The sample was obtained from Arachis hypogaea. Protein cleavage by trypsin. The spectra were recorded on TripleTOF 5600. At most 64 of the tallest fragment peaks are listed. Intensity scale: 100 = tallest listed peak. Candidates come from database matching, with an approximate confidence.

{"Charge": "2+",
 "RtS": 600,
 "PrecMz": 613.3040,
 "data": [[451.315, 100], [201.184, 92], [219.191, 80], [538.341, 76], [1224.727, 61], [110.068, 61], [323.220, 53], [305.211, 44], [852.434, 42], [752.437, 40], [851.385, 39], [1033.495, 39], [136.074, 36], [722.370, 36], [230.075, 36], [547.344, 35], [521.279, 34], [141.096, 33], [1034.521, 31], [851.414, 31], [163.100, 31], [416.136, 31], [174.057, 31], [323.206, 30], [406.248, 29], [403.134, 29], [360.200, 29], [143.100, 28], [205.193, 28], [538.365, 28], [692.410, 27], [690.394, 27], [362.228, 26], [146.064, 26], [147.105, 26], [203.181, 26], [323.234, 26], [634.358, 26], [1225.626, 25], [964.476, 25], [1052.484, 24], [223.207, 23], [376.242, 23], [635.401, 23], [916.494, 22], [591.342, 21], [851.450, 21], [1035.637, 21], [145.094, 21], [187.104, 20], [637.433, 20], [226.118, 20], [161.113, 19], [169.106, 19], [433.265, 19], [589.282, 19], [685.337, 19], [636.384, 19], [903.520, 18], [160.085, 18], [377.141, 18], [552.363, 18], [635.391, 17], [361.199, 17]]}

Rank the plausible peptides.
(ac)-MNDADVSK(itraq8)
Chance of being right: 98%

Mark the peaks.
146.064	a1
174.057	b1
305.211	cleaved tag
403.134	b3
451.315	y1
538.341	y2
752.437	y4
1034.521	y7-H2O